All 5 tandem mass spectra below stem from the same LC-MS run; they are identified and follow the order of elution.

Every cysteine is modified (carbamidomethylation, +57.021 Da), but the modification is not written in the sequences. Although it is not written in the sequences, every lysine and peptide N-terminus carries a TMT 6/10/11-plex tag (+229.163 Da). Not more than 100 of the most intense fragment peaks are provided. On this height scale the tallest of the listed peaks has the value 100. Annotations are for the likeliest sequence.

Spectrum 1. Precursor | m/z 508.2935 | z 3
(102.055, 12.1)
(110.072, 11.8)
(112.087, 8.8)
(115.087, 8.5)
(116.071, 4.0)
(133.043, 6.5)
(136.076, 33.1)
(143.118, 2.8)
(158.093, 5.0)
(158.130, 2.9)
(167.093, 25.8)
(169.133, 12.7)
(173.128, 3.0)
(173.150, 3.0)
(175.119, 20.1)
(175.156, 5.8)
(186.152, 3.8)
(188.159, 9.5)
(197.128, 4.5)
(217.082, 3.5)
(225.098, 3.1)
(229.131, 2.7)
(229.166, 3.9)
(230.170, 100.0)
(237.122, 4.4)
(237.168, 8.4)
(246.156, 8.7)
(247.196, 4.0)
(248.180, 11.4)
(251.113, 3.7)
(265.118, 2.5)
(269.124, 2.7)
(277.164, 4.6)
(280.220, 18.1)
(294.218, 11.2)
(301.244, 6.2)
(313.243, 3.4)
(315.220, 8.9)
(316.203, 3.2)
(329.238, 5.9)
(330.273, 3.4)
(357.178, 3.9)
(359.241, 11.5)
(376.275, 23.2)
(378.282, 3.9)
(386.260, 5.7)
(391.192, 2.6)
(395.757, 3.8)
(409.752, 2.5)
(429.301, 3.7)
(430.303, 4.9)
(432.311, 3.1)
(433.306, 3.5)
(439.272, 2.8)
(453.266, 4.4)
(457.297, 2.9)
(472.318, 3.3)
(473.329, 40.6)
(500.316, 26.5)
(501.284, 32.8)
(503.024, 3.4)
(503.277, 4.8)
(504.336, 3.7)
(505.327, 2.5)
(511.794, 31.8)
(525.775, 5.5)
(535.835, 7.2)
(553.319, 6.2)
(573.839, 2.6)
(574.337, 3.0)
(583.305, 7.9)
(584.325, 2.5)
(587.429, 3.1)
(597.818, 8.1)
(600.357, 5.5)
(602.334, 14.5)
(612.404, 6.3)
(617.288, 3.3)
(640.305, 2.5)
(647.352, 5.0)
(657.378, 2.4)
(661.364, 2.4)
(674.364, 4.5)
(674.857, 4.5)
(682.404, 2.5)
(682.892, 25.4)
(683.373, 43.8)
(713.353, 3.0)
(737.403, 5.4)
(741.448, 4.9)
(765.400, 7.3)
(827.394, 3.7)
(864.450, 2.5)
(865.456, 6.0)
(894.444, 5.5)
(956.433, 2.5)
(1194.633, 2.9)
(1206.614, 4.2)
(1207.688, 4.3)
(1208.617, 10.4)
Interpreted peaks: imm. E 102.055 | imm. R-17 112.087 | imm. Y 136.076 | whole tag 230.170 | y2^2+ 237.168 | a1 301.244 | y3^2+ 315.220 | b1 329.238 | y1 376.275 | b2 386.260 | y2 473.329 | b3 501.284 | y6-17^2+ 503.277 | y6^2+ 511.794 | b7^2+ 525.775 | a4 574.337 | b4-18 584.325 | y8^2+ 597.818 | b4 602.334 | y3-17 612.404 | a5 737.403 | y4-17 741.448 | b5 765.400 | b6 894.444 | y8 1194.633
Peptide call: VGDTYERPK - high
Modified residues: only the fixed ones
Elemental formula: C62[13C]8H113N15[15N]2O20
Monoisotopic mass: 1521.8557 Da
Precursor error: +2.0 ppm
Bond coverage: 8 of 8
Neutral mass: 1521.859 Da

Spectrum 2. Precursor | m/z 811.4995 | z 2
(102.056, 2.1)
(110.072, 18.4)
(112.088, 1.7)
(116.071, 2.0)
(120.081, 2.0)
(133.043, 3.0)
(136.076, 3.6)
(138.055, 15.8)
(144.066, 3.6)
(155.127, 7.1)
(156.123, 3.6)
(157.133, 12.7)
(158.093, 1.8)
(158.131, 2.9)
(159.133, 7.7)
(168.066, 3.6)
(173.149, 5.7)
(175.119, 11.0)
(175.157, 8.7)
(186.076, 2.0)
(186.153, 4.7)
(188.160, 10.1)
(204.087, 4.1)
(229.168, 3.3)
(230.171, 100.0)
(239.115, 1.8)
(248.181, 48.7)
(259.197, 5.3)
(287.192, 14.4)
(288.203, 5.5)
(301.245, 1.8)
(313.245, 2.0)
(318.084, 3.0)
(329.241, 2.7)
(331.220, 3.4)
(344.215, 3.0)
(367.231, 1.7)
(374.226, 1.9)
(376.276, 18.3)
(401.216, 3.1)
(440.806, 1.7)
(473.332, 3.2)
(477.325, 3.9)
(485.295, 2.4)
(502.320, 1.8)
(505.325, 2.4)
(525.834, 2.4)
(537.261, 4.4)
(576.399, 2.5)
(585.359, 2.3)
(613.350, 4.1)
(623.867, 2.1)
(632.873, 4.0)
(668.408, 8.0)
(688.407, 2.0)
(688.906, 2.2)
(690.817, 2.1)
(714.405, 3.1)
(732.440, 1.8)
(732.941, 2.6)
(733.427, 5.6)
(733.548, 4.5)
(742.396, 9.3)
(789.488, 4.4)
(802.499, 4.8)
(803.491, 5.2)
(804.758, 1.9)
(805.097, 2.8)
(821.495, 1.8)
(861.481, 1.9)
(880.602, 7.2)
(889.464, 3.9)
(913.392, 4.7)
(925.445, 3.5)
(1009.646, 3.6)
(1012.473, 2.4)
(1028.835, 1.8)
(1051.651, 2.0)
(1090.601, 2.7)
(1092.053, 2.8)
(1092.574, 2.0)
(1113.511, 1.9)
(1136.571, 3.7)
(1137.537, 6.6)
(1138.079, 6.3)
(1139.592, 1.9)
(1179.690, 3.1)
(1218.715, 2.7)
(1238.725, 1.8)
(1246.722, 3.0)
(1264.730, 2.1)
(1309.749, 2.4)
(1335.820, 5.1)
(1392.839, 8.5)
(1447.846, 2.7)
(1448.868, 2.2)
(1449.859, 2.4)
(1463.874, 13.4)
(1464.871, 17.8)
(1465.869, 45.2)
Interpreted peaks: imm. E 102.056 | imm. F 120.081 | whole tag 230.171 | a1 259.197 | b1 287.192 | y1 376.276 | b3 485.295 | y4^2+ 505.325 | a4 585.359 | b4 613.350 | b7^2+ 623.867 | y7^2+ 668.408 | a5 714.405 | b5 742.396 | precursor-18^2+ 802.499 | y3 880.602 | b6 889.464 | y4 1009.646 | b7 1246.722 | y7 1335.820
Peptide call: GPTQEFKK - high
Modified residues: only the fixed ones
Elemental formula: C66[13C]12H127N14[15N]3O19
Monoisotopic mass: 1620.9808 Da
Precursor error: +2.3 ppm
Bond coverage: 6 of 7
Neutral mass: 1620.984 Da

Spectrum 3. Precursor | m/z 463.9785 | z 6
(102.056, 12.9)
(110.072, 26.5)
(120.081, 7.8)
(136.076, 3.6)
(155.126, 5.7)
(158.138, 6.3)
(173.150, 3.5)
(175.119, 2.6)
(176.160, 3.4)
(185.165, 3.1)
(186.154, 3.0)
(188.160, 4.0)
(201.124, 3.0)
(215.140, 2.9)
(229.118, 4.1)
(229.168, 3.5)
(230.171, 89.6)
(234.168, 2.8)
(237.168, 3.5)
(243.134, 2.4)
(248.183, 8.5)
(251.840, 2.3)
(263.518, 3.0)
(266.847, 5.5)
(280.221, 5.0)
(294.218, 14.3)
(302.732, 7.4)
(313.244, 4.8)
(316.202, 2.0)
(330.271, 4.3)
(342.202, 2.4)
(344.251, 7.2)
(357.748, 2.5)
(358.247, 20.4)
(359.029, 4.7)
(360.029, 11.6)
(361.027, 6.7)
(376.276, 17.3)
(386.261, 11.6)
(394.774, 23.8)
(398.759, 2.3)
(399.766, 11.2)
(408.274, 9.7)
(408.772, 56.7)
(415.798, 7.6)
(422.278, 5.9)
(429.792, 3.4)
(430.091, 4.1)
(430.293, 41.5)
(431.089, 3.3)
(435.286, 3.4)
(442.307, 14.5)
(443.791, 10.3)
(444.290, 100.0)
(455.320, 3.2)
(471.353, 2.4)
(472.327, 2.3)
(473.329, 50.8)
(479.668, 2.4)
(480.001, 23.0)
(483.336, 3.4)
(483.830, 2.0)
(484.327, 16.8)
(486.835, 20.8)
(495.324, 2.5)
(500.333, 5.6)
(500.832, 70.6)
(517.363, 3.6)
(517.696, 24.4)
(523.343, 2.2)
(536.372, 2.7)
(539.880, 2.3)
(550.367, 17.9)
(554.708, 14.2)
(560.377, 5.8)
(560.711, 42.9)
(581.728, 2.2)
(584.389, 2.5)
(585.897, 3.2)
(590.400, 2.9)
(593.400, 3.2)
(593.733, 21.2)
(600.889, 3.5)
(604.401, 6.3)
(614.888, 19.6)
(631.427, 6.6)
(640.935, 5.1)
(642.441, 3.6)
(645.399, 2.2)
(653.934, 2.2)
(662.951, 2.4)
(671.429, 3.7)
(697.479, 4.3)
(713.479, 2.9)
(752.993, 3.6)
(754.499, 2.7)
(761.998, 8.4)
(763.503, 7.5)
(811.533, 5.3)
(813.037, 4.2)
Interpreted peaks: imm. E 102.056 | imm. H 110.072 | internal VE-28 201.124 | internal EL-28 215.140 | internal VE 229.118 | whole tag 230.171 | y2^2+ 237.168 | internal EL 243.134 | b1^2+ 294.218 | internal LVE 342.202 | b2^2+ 358.247 | y1 376.276 | b3-18^2+ 399.766 | b3^2+ 408.772 | y3^2+ 415.798 | b4-18^2+ 435.286 | y5^3+ 442.307 | b4^2+ 444.290 | y2-18 455.320 | internal LK 471.353 | y2 473.329 | y6^3+ 480.001 | y4^2+ 484.327 | internal KH 495.324 | b5^2+ 500.832 | y7^3+ 517.696 | b6^2+ 550.367 | y8^3+ 560.711 | y9^3+ 593.733 | b7^2+ 614.888 | y10^3+ 631.427 | y5^2+ 662.951 | b8^2+ 671.429 | b2-18 697.479 | internal ELLK 713.479
Peptide call: KQTALVELLKHKPK - high
Modified residues: only the fixed ones
Elemental formula: C115[13C]20H233N26[15N]5O29
Monoisotopic mass: 2777.8233 Da
Precursor error: +1.4 ppm
Bond coverage: 13 of 13
Neutral mass: 2777.827 Da

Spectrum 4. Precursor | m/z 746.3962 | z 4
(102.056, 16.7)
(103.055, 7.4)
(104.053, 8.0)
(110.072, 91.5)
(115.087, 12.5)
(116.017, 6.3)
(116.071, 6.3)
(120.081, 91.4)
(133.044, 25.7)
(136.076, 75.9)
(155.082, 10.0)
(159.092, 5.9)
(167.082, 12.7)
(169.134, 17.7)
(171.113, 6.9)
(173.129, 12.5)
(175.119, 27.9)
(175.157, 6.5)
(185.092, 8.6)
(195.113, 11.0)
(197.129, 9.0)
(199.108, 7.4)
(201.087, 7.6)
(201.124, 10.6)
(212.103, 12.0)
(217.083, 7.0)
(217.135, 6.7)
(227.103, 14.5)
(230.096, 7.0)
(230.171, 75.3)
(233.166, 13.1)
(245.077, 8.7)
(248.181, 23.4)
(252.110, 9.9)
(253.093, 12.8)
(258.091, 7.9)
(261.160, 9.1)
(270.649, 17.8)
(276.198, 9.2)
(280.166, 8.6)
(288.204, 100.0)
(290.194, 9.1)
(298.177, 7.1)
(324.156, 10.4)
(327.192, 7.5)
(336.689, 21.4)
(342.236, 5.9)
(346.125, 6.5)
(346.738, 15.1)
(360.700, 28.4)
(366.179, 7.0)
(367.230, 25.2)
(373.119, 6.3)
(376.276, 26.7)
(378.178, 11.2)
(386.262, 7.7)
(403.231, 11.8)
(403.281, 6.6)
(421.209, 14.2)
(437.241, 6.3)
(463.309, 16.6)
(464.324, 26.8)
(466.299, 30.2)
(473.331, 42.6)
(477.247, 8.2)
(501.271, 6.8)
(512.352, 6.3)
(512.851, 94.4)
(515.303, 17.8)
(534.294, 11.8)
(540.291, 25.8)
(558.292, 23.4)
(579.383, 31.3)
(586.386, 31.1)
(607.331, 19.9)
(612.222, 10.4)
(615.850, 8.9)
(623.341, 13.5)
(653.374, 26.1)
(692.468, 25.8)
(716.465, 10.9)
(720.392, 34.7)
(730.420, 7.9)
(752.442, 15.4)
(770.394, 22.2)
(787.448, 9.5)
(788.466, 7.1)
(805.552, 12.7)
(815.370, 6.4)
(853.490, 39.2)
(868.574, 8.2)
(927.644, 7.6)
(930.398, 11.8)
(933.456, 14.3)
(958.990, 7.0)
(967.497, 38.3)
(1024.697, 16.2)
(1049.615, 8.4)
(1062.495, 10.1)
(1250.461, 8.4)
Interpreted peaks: imm. M 104.053 | imm. H 110.072 | y1 175.119 | whole tag 230.171 | y4^2+ 270.649 | internal PVT-18 280.166 | y2 288.204 | b3^2+ 290.194 | internal PVT 298.177 | y5^2+ 327.192 | b4^2+ 346.738 | internal IHD 366.179 | b1 367.230 | y3 403.231 | b5^2+ 403.281 | b2 466.299 | y4 540.291 | b3 579.383 | y5 653.374 | b4 692.468 | b11^2+ 730.420 | y6 752.442 | b12^2+ 787.448 | b5 805.552 | y7 853.490 | b16-17^2+ 958.990 | b16^2+ 967.497 | y9 1049.615
Peptide call: HVIIIMTDGLHNMGGDPVTVIHDIR - fairly high
Modified residues: only the fixed ones
Elemental formula: C128[13C]4H217N36[15N]O37S2
Monoisotopic mass: 2981.5782 Da
Precursor error: -7.5 ppm
Bond coverage: 15 of 24
Neutral mass: 2981.556 Da

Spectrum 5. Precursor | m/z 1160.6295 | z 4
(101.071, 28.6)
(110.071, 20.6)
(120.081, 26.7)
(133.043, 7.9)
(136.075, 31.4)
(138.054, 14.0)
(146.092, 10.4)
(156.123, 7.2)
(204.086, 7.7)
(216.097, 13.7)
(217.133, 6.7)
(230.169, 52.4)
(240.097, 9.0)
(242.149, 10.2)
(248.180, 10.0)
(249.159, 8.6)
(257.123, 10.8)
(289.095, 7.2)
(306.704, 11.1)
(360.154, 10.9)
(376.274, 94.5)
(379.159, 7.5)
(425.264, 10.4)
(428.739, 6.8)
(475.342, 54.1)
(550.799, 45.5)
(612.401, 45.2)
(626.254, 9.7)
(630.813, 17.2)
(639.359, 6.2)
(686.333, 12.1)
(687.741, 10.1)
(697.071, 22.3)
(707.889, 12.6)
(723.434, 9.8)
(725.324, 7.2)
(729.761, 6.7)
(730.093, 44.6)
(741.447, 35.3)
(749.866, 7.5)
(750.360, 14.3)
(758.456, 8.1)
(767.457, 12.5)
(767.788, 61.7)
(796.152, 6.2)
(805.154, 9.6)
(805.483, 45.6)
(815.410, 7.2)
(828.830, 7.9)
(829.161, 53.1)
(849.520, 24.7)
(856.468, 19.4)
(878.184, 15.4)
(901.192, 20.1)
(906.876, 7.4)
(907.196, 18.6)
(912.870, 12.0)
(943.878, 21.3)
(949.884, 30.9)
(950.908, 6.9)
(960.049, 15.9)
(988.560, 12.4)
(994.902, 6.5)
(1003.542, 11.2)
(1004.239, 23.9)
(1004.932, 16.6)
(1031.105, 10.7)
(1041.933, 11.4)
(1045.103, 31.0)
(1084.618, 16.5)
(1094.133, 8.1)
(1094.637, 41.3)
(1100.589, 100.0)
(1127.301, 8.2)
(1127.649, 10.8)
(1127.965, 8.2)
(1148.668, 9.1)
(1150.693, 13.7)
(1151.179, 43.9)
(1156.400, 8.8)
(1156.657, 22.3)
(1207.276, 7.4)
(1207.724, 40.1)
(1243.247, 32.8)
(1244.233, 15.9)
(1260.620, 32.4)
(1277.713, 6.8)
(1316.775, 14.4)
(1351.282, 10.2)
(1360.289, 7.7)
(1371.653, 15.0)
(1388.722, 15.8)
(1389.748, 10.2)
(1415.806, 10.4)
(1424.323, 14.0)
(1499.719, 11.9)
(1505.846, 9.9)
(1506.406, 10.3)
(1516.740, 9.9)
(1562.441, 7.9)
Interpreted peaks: imm. Q 101.071 | imm. H 110.071 | imm. F 120.081 | imm. C(cam) 133.043 | imm. Y 136.075 | internal SQ 216.097 | whole tag 230.169 | internal LQ 242.149 | internal QQ 257.123 | internal QC 289.095 | y3^2+ 306.704 | internal PFD 360.154 | y1 376.274 | internal SQY 379.159 | b3^2+ 425.264 | y5^2+ 428.739 | y2 475.342 | y7^2+ 550.799 | y3 612.401 | internal PFDEH 626.254 | y8^2+ 630.813 | b7^2+ 639.359 | y9-17^2+ 686.333 | b12^3+ 697.071 | b8^2+ 707.889 | y4-18 723.434 | internal PFDEHV 725.324 | b13^3+ 730.093 | y4 741.447 | y10-18^2+ 749.866 | y10-17^2+ 750.360 | b14^3+ 767.788 | b15^3+ 805.483 | y11^2+ 815.410 | b16^3+ 829.161 | b3 849.520 | y5 856.468 | b17^3+ 878.184 | b18^3+ 907.196 | b19^3+ 949.884 | b10^2+ 960.049 | b11^2+ 988.560 | y6 1003.542 | b20^3+ 1004.239 | b21^3+ 1041.933 | b12^2+ 1045.103 | b22^3+ 1084.618 | b13^2+ 1094.637 | y7 1100.589 | b23^3+ 1127.301 | b6 1148.668 | b14^2+ 1151.179 | b15^2+ 1207.724 | b16^2+ 1243.247 | y8 1260.620 | b7 1277.713 | b17^2+ 1316.775 | b18-18^2+ 1351.282 | b18^2+ 1360.289 | y9-17 1371.653 | b19-17^2+ 1415.806 | b19^2+ 1424.323 | y10-17 1499.719 | b20^2+ 1505.846 | y10 1516.740
Peptide call: FKDLGEEHFKGLVLIAFSQYLQQCPFDEHVK - fairly high
Modified residues: only the fixed ones
Elemental formula: C205[13C]16H336N46[15N]4O56S
Monoisotopic mass: 4638.5120 Da
Precursor error: -5.0 ppm
Bond coverage: 25 of 30
Neutral mass: 4638.489 Da

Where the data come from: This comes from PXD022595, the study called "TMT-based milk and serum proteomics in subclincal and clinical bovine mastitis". Biological source: Bos taurus. Sample conditions: material: serum. Peptides were generated by digestion with trypsin. Spectrometer: Q Exactive.